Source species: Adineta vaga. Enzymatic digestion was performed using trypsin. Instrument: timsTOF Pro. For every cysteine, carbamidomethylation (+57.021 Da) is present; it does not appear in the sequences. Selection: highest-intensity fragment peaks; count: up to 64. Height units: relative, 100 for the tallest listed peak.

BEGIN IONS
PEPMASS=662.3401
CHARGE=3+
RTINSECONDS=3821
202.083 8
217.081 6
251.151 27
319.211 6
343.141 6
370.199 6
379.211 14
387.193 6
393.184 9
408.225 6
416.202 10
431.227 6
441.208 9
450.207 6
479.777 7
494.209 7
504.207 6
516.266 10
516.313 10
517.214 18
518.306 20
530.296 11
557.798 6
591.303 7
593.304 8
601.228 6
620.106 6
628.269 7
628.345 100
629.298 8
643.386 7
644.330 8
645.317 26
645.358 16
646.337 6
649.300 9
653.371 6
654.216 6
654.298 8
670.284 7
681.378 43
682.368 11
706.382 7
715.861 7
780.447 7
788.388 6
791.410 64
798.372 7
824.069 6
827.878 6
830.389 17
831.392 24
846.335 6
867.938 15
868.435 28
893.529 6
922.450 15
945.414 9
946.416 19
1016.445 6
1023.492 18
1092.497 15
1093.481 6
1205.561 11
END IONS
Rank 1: HLPVAYVLFDGEQHGFR
Match confidence: 99%
Explained intensity: 31% | Cleavages seen: 11 of 16 | Precursor neutral mass: 1983.998 Da | Stretches of unproven order: H1-L2, P3-A5, G15-R17
Fragment assignments: 379.211 [y3], 516.266 [y4], 644.330 [y5], 387.193 [y6++], 830.389 [y7], 945.414 [y8], 1092.497 [y9], 1205.561 [y10], 867.938 [y15++], 251.151 [b2], 518.306 [b5], 681.378 [b6], 780.447 [b7], 893.529 [b8], 530.296 [int. PVAYV], 643.386 [int. PVAYVL], 868.435 [y15++ iso1]